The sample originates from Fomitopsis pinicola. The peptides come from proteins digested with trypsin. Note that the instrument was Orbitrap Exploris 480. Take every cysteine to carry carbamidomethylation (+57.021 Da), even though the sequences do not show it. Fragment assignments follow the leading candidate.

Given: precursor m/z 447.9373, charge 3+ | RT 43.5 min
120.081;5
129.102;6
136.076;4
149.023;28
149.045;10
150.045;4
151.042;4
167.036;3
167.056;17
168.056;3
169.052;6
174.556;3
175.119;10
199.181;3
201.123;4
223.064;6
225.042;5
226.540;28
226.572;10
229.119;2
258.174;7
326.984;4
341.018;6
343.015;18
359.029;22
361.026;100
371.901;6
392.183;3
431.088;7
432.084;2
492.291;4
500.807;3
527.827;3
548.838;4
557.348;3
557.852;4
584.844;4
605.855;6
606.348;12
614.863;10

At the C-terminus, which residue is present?
Arginine (R).

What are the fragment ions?
y1 +R 175.119, y4^2+ +ALR 258.174, y8^2+ 500.807, y9^2+ +I 557.348, y9^3+ 371.901, y10^2+ +D 614.863, b2 +ID 229.119, y8-NH3^2+ 492.291, y9-NH3^2+ 548.838, y10-H2O^2+ 605.855, y10-NH3^2+ 606.348, a2 201.123, y9^2+ isotope 557.852

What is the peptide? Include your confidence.
IDITIRDALRR (confident)